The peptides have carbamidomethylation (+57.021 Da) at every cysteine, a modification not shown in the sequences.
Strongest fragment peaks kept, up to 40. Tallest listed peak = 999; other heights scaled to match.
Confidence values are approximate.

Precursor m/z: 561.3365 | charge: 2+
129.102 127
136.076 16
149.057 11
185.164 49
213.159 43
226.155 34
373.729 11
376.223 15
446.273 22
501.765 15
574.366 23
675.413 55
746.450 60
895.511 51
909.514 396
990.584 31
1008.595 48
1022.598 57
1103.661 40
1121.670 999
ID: VIYATKGITR
Estimated probability: 98%
Mods: none | Calculated monoisotopic mass: 1120.6604 Da | Backbone bonds with an ion: 6 of 9 | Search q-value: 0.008 | From protein: DNA-directed RNA polymerase I subunit RPA1 (POLR1A, O95602) | Location: 1552-1561 | Protein's organism: Homo sapiens | Observed mass: 1120.658 Da | Order not fixed by the main ion series: G7-R10
Peak identities: prec = 1121.670, y8 = 909.514, y7 = 746.450, y9 = 1022.598, y6 = 675.413, a2 = 185.164, b2 = 213.159, y5 = 574.366, y4 = 446.273, imm. Y = 136.076, b3 = 376.223, y7++ = 373.729

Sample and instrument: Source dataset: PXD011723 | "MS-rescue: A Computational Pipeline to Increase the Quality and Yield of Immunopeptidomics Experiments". Material from Homo sapiens was analysed. Immunopeptidomics of the Jurkat T-cell leukemia line, in which HLA class I peptides were isolated after cell lysis with different detergents at concentrations above or below their critical micelle concentration. The data serve to test a computational pipeline that refines peptide-spectrum assignment using the HLA allele binding specificities of the cell line. The workflow contained no protease digestion step. Instrument used: Orbitrap Fusion Lumos.